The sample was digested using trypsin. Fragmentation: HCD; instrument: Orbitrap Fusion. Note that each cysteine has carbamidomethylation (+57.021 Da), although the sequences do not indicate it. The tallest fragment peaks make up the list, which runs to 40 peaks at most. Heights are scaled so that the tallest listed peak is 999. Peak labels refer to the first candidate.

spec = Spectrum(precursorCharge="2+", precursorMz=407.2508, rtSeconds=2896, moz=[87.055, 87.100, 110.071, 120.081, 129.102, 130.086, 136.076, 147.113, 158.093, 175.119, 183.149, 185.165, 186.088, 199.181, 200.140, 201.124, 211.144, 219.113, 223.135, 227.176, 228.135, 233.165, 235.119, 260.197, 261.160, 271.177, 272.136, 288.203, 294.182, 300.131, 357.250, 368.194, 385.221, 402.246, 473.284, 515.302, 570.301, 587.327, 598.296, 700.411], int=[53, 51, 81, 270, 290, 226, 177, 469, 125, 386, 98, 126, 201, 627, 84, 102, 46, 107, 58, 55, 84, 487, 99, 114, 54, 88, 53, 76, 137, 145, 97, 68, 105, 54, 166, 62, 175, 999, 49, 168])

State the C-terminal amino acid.
Residue: arginine (R).

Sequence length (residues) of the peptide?
7 residues long.

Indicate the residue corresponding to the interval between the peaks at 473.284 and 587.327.
The gap is 114.043, which matches asparagine (N), residue mass 114.043.

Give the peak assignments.
y_1 +R 175.119, y_2 +I 288.203, y_3 +N 402.246, y_4 +A 473.284, y_5 +N 587.327, y_6 +I 700.411, b_2 +LI 227.176, y_1-17 158.093, y_2-17 271.177, y_3-17 385.221, y_5-17 570.301, a_2 199.181, int(NA) 186.088, int(IN-28) 200.140, int(IN) 228.135, int(NAN) 300.131, imm(N) 87.055

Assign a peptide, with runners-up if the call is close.
LINANIR (0.99)